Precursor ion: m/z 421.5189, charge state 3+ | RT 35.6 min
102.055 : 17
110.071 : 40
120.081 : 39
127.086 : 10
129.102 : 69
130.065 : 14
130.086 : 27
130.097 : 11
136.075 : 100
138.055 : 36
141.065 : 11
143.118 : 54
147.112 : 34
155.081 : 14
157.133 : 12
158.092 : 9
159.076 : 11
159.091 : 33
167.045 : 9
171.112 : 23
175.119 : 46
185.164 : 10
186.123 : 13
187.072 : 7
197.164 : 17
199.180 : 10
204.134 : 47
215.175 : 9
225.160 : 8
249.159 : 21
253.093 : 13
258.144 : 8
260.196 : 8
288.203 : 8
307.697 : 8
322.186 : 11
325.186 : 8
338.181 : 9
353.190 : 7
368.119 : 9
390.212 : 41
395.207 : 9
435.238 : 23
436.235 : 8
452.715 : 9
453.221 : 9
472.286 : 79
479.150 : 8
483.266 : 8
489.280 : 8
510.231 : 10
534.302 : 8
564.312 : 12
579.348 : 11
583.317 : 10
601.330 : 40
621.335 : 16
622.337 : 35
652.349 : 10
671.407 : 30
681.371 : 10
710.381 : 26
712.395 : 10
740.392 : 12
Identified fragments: 147.112 = y1 +K; 204.134 = y2 +G; 390.212 = y3 +W; 489.280 = y4 +V; 652.349 = y5 +Y; 395.207 = y6++ +H; 452.715 = y7++ +D; 510.231 = y8++ +D; 129.102 = y1-H2O; 130.086 = y1-NH3; 186.123 = y2-H2O; 368.119 = internal-DDH; 102.055 = immonium E; 110.071 = immonium H; 136.075 = immonium Y; 159.091 = immonium W; 453.221 = y7++ isotope
Hits:
1. NEDDHYVWGK (confident, 99%)
Chemical formula: C56H75N15O19 | Precursor mass error: -1.2 ppm | Explained intensity: 37% | Backbone bonds with an ion: 8 of 9 | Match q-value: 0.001 | Protein: RE68879p (Dmel\CG17168, Q9W5Q1) | Precursor neutral mass: 1261.535 Da | Residues whose order the peaks leave open: N1-E2

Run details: Organism(s): Drosophila melanogaster. Digestion was done with trypsin. Acquisition: HCD on Q Exactive.